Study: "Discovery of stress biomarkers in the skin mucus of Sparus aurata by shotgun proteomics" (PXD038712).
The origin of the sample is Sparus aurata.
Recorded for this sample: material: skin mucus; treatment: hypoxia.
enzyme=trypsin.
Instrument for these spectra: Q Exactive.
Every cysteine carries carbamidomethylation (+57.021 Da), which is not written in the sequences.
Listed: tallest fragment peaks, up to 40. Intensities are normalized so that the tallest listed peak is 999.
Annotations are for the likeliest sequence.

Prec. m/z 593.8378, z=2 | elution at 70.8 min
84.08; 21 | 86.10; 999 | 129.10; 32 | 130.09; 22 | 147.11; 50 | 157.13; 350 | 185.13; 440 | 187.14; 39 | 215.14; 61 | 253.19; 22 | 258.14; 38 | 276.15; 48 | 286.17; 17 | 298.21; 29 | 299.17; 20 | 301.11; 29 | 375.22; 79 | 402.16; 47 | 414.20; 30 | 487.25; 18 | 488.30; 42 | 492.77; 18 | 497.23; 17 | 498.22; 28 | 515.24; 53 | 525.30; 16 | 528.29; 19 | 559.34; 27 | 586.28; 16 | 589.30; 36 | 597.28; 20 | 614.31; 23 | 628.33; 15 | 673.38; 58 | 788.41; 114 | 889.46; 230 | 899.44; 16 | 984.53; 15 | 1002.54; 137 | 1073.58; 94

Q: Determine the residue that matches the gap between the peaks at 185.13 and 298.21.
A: Observed difference: 113.08. Matching residue: leucine or isoleucine (L/I). Residue mass: 113.08.

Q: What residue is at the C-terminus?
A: Lysine, K.

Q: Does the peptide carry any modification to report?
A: Negative.

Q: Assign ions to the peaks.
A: y1 +K (147.11), y2 +E (276.15), y3 +V (375.22), y4 +L (488.30), y5 +A (559.34), y6 +N (673.38), y7 +D (788.41), y8 +T (889.46), y9 +L (1002.54), y10 +A (1073.58), b2 +IA (185.13), b3 +L (298.21), b6 +TDN (628.33), y1-H2O (129.10), y1-NH3 (130.09), y2-H2O (258.14), y9-H2O (984.53), y9-H2O^2 (492.77), y10-H2O^2 (528.29), a2 (157.13), int(LT-CO) (187.14), int(LT) (215.14), int(ALT) (286.17), int(NAL) (299.17), int(DNA) (301.11), int(TDNA) (402.16), int(DNAL) (414.20), immonium K-NH3 (84.08), immonium L/I (86.10)

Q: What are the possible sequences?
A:
1. IALTDNALVEK: 0.99

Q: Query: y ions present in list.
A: y1, y2, y3, y4, y5, y6, y7, y8, y9 and y10.

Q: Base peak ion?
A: That peak, m/z 86.10, is immonium L/I: the immonium ion of leucine or isoleucine.

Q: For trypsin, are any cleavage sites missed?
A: Zero missed sites.

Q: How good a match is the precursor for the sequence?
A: The mass error is +0.5 ppm, as the calculated m/z is 593.8375.